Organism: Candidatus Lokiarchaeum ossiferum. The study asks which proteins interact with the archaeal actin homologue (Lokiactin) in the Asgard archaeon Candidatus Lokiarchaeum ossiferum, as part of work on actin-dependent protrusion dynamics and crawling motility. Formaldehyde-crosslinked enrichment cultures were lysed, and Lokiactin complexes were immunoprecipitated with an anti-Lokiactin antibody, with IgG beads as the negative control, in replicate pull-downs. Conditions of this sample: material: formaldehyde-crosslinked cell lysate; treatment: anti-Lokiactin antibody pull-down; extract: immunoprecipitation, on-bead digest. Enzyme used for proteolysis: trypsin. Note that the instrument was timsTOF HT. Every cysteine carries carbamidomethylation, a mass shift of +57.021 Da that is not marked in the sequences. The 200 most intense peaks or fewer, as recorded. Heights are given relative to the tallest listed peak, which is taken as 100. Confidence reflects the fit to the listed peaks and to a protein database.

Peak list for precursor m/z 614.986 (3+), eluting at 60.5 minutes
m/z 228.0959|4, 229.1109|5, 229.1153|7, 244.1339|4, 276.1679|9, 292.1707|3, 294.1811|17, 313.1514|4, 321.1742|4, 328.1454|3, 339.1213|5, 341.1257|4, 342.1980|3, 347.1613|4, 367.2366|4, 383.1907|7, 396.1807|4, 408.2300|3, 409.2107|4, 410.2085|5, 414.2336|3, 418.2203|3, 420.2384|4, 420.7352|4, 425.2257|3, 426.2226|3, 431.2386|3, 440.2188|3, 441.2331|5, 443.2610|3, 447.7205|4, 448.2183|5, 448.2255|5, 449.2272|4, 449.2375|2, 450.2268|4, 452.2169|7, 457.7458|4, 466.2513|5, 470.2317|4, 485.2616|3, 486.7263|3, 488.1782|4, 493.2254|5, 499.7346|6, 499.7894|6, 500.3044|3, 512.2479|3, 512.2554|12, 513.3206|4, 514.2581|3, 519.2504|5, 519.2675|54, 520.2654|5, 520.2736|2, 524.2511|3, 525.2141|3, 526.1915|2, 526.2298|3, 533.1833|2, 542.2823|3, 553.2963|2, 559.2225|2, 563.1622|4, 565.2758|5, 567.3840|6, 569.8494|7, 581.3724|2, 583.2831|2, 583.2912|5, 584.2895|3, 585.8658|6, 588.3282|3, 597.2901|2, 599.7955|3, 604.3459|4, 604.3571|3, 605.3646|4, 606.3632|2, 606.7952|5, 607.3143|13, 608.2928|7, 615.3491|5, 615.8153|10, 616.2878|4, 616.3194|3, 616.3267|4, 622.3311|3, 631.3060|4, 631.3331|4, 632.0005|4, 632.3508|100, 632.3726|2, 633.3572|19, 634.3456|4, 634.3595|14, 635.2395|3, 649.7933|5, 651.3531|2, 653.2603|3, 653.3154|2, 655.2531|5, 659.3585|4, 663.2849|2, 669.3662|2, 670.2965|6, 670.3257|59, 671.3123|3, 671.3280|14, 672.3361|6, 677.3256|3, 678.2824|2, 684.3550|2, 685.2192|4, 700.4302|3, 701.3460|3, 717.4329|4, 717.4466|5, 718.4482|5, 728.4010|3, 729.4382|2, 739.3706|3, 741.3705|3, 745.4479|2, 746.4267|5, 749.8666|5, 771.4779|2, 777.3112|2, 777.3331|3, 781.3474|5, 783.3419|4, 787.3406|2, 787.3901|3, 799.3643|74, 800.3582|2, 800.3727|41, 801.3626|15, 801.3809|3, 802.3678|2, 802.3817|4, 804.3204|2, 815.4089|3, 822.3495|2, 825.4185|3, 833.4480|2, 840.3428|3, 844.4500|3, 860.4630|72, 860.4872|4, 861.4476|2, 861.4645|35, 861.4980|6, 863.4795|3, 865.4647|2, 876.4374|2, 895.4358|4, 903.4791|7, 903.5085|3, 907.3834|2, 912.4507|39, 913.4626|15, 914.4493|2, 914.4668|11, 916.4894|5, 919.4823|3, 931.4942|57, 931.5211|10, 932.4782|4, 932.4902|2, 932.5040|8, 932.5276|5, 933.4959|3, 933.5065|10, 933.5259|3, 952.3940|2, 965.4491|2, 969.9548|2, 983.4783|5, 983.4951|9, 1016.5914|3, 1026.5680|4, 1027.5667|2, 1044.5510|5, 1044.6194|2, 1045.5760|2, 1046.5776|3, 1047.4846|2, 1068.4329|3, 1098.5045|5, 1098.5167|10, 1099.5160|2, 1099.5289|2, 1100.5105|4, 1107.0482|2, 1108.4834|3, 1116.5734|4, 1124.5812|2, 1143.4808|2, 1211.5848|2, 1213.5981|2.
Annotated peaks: 294.1811 (y2 +FK), 425.2257 (y3 +M), 512.2554 (y4 +S), 583.2912 (y5 +A), 670.3257 (y6 +S), 799.3643 (y7 +E), 912.4507 (y8 +L), 983.4783 (y9 +A), 1098.5167 (y10 +D), 1211.5848 (y11 +L), 448.2255 (b3 +RYQ), 519.2675 (b4 +A), 632.3508 (b5 +I), 745.4479 (b6 +L), 860.4630 (b7 +D), 931.4942 (b8 +A), 466.2513 (b8^2), 565.2758 (y5-H2O), 781.3474 (y7-H2O), 895.4358 (y8-NH3), 447.7205 (y8-H2O^2), 448.2183 (y8-NH3^2), 597.2901 (y11-H2O^2), 728.4010 (b6-NH3), 457.7458 (b8-NH3^2), 1026.5680 (b9-H2O), 622.3311 (b11-NH3^2), 701.3460 (b13-NH3^2), 420.2384 (a3), 604.3571 (a5), 903.5085 (a8), 520.2736 (b4+i), 584.2895 (y5+i), 633.3572 (b5+i), 634.3595 (b5+2i), 671.3280 (y6+i), 672.3361 (y6+2i), 800.3727 (y7+i), 801.3809 (y7+2i), 861.4645 (b7+i), 932.4902 (b8+i), 1027.5667 (b9-H2O+i), 1099.5160 (y10+i), 1099.5289 (y10+i)
Putative peptide: RYQAILDALESASMFK - confident
PTMs: none
Share of listed intensity explained: 54%
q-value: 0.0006
Taxon: Candidatus Lokiarchaeum
Neutral mass: 1841.936 Da
Order not fixed by the main ion series: R1-Q3, F15-K16